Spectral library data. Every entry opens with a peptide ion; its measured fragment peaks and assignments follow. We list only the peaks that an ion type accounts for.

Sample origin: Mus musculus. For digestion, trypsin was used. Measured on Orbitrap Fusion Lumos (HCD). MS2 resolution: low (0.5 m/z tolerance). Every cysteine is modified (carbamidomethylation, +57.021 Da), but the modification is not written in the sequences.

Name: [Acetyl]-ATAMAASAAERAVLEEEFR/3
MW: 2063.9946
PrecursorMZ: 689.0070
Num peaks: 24
175.15 8 y1
187.15 6 a2
197.10 14 b2-H2O
215.15 12 b2
268.11 27 b3-H2O
286.12 35 b3
322.19 8 y2
417.18 15 b4
488.12 11 b5
537.50 6 b11 2+
559.21 6 b6
580.33 5 y4
674.79 9 y11 2+
709.37 8 y5
710.51 14 y12 2+
754.10 33 y13 2+
789.58 57 y14 2+
822.41 13 y6
825.10 100 y15 2+
890.65 78 y16 2+
926.08 29 y17 2+
976.56 5 y18 2+
1144.56 4 b12
1148.47 2 y9
Probability: 0.99

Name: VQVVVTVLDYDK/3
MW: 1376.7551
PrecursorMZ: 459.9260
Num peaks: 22
129.19 17 y1-H2O
147.13 32 y1
228.13 64 b2
262.14 39 y2
304.80 13 b6-H2O 2+
327.21 79 b3
425.21 54 y3
426.26 70 b4
525.31 14 b5
540.23 82 y4
541.21 23 y4 isotope
608.35 24 b6-H2O
609.31 10 b6-H2O isotope
626.36 11 b6
653.29 100 y5
654.26 34 y5 isotope
707.40 4 b7-H2O
752.36 25 y6
753.37 12 y6 isotope
853.45 13 y7
854.39 7 y7 isotope
952.47 3 y8
Probability: 0.99

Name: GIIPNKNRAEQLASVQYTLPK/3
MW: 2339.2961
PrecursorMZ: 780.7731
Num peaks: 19
129.14 19 y1-H2O
143.12 13 a2
171.21 13 b2
226.21 8 y2-H2O
244.16 31 y2
284.24 10 b3
311.19 6 y5 2+
312.27 6 b6 2+
357.36 5 y3
458.43 4 y4
611.60 8 b11 2+
686.67 69 y18 3+
724.29 23 y19 3+ or y13 2+
992.81 18 b18 2+
1029.28 100 y18 2+
1040.24 11 b19-H2O 2+
1049.32 11 b19 2+
1119.79 13 y10
1120.60 10 y10 isotope
Probability: 0.99

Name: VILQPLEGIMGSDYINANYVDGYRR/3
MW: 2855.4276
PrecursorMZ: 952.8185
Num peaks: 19
136.07 4 imm Y
175.09 1 y1
185.17 13 a2
213.19 20 b2
326.26 9 b3
383.24 2 y6 2+
454.31 5 b4
455.31 1 b4 isotope
752.64 3 y12 2+
801.85 12 y21 3+ or y13-NH3 2+
838.78 9 y22-H2O 3+ or y22-NH3 3+
947.66 11 y16 2+
1003.85 2 y17 2+
1032.71 16 y18 2+
1097.20 9 y19 2+
1202.33 100 y21 2+
1266.35 11 y22 2+
1322.88 12 y23 2+
1503.74 1 y12
Probability: 0.99